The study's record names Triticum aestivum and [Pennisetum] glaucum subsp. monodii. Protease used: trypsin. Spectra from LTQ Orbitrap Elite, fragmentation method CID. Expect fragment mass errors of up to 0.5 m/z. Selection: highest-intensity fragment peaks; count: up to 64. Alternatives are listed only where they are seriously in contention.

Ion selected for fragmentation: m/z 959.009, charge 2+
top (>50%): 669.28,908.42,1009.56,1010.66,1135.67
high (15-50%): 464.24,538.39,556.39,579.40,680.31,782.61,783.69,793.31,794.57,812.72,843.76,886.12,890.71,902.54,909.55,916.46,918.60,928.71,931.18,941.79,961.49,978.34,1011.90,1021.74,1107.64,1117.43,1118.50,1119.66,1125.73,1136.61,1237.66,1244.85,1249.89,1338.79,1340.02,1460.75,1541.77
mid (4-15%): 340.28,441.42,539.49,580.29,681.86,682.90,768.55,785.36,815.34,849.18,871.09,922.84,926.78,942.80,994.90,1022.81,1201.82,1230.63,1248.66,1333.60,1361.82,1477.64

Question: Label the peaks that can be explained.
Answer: 464.24 is y4 | 579.40 is y5 +D | 680.31 is y6 +T | 793.31 is y7 +L | 908.42 is y8 +D | 1021.74 is y9 +L | 1135.67 is y10 +N | 1248.66 is y11 +L | 1361.82 is y12 +L | 902.54 is y16^2 | 340.28 is b3 +[Acetyl]-ALL | 441.42 is b4 +T | 556.39 is b5 +D | 669.28 is b6 +L | 782.61 is b7 +L | 1009.56 is b9 +NL | 1237.66 is b11 +DL | 1338.79 is b12 +T | 1118.50 is y10-NH3 | 1230.63 is y11-H2O | 538.39 is b5-H2O | 1107.64 is b10-NH3 | 909.55 is y8+i | 1119.66 is y10-NH3+i | 1136.61 is y10+i

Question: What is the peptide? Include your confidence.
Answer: [Acetyl]-ALLTDLLNLDLTDSTEK
P(correct): 0.99

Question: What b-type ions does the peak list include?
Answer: b3, b4, b5, b6, b7, b9, b11 and b12.

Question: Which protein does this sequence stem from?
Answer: Glutamine synthetase (LOC123128319, Q45NB7, Triticum aestivum), residues 2 to 18; the same sequence is also encoded elsewhere (other genes: 3).

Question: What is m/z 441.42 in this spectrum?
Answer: mz=441.42; ion=b4; description=the first 4 residues (ALLT), charge 1+